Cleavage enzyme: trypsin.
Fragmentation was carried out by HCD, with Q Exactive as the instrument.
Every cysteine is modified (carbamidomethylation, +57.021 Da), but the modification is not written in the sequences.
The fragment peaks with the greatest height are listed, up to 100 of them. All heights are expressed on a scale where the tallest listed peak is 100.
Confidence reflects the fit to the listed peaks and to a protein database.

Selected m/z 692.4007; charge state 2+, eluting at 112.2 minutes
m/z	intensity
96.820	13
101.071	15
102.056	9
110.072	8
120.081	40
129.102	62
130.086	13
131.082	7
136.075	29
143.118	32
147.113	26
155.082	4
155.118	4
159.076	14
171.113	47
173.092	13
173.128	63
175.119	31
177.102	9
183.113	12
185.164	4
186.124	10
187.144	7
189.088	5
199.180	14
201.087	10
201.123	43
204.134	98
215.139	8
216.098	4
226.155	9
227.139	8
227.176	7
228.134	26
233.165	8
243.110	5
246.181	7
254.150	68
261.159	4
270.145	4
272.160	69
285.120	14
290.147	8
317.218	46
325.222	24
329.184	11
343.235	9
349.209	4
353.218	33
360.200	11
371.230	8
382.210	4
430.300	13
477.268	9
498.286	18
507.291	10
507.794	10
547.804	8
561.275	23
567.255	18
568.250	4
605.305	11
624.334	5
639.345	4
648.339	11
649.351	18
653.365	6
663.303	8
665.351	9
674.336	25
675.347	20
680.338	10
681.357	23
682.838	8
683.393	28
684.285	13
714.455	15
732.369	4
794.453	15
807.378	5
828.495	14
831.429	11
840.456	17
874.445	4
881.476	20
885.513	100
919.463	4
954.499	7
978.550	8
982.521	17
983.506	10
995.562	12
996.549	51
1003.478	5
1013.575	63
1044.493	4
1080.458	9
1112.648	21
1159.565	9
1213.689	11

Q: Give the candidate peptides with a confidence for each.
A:
#1 VATVQGNGNLLIGK, probability 99%

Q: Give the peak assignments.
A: imm. Q (101.071), y1-H2O (129.102), y1-NH3 (130.086), a2 (143.118), y1 (147.113), AT-H2O internal (155.082), b2 (171.113), AT internal (173.092), TV-CO internal (173.128), TV-H2O internal (183.113), y2-H2O (186.124), LL-CO internal (199.180), TV internal (201.123), y2 (204.134), LL internal (227.176), VQ internal (228.134), b3-H2O (254.150), b3 (272.160), y3 (317.218), TVQ internal (329.184), a4 (343.235), b4-H2O (353.218), b4 (371.230), y4 (430.300), y10++ (507.291), y10++ M+1 (507.794), parent-H2O++ (683.393), y7 (714.455), y8 (828.495), y9 (885.513), b10 (954.499), y10-NH3 (996.549), y10 (1013.575), y11 (1112.648), y12 (1213.689)

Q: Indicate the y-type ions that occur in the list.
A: y1, y2, y3, y4, y7, y8, y9, y10, y11 and y12.

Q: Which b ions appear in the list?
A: b2, b3, b4 and b10.

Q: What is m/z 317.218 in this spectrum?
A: m/z 317.218 is labelled y3, which refers to the last 3 residues (IGK), charge 1+.